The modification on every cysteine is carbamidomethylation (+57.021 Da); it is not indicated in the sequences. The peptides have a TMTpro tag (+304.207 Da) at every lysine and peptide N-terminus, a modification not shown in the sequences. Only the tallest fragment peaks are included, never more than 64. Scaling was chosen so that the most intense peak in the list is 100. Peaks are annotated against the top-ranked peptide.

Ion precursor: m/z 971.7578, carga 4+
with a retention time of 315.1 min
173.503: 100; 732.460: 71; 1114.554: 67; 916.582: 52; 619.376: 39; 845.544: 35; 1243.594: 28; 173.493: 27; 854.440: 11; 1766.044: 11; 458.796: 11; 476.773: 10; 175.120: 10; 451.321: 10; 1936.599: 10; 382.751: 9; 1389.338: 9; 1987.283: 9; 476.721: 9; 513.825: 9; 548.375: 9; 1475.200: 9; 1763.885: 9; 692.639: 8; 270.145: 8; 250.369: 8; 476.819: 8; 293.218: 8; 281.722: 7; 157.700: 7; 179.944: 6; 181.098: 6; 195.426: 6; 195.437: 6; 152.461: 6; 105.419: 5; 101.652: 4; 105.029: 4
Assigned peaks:
y1: 175.120
int PTA: 270.145
b3: 619.376
b4: 732.460
b5: 845.544
y7: 854.440
b6: 916.582
y9: 1114.554
y10: 1243.594
Peptide call: NSLLIAPMPTASTAQILGNNESIEPYTSNIYTR [90%]
Modifications: only the fixed ones
Calculated monoisotopic mass: 3882.9998 Da
Precursor error: +0.6 ppm
Matched intensity: 49%
Bonds covered: 8 of 32
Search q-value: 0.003
Species: Mus musculus
Order not fixed by the main ion series: N1-L3, P7-I23, P25-Y26, T27-T32

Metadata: Sample from Mus musculus. Proteins were cut into peptides with trypsin. Spectra from Orbitrap Fusion, fragmentation method HCD.